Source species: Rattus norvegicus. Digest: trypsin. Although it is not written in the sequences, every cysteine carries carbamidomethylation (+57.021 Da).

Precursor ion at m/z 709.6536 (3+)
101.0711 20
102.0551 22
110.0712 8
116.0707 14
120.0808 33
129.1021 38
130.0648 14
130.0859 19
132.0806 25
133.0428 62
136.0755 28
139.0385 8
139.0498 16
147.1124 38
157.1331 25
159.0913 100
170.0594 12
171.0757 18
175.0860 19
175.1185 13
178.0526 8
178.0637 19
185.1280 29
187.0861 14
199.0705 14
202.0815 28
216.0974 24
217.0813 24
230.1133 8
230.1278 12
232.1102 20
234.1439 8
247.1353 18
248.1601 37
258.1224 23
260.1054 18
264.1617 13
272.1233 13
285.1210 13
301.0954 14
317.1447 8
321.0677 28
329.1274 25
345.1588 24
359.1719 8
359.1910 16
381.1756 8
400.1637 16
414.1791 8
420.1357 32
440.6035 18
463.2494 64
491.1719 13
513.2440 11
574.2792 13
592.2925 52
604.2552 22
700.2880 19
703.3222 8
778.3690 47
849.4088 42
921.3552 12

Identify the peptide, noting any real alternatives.
LACCVVGTSNSEAWESQTK (confidence 0.99)

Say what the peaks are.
{"y1": 147.1124, "y2": 248.1601, "y4": 463.2494, "y5": 592.2925, "y6": 778.3690, "y7": 849.4088, "b2": 185.1280, "b3": 345.1588, "b5": 604.2552, "b6": 703.3222, "y1-H2O": 129.1021, "y1-NH3": 130.0859, "y2-NH3++": 116.0707, "y3-NH3": 359.1910, "y5-H2O": 574.2792, "y6-NH3++": 381.1756, "a2": 157.1331, "SE-H2O internal": 199.0705, "SN internal": 202.0815, "SQ internal": 216.0974, "SE internal": 217.0813, "QT internal": 230.1133, "AW-CO internal": 230.1278, "CV-CO internal": 232.1102, "AW internal": 258.1224, "CV internal": 260.1054, "SQT internal": 317.1447, "CC internal": 321.0677, "CVV internal": 359.1719, "CCV internal": 420.1357, "ACCV internal": 491.1719, "imm. Q": 101.0711, "imm. E": 102.0551, "imm. C(cam)": 133.0428, "imm. W": 159.0913}

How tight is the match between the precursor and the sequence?
Against the calculated m/z of 709.6542, the error is -0.9 ppm.

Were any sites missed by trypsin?
Zero missed sites.

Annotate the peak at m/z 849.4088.
m/z: 849.4088 | Ion: y7 | Description: the last 7 residues (AWESQTK), charge 1+